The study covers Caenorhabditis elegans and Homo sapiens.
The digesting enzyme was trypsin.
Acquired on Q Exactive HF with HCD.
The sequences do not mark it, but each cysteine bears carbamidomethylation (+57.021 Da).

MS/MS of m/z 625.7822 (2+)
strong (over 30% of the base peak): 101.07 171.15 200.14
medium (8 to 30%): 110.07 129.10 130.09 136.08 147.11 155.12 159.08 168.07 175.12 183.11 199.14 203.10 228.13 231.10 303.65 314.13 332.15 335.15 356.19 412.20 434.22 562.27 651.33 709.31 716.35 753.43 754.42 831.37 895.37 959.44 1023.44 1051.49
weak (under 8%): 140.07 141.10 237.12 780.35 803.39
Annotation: y1+ +R at 175.12, y2+ +C at 335.15, y3+ +V at 434.22, y4+ +Q at 562.27, y5+ +M(ox) at 709.31, y6+ +A at 780.35, y7+ +D at 895.37, y8+ +Q at 1023.44, b2+ +NL at 228.13, b3+ +Q at 356.19, y6-CH4SO+ at 716.35, y7-CH4SO+ at 831.37, y8-CH4SO+ at 959.44, a2+ at 200.14, imm Q at 101.07
Candidates:
* NLQDAM(ox)QVCR (0.99)
Monoisotopic mass: 1249.5543 Da
Explained intensity: 49%
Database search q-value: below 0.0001
Protein match: T-complex protein 1 subunit gamma (CCT3, P49368)
Position in protein: 390-399
Observed mass: 1249.550 Da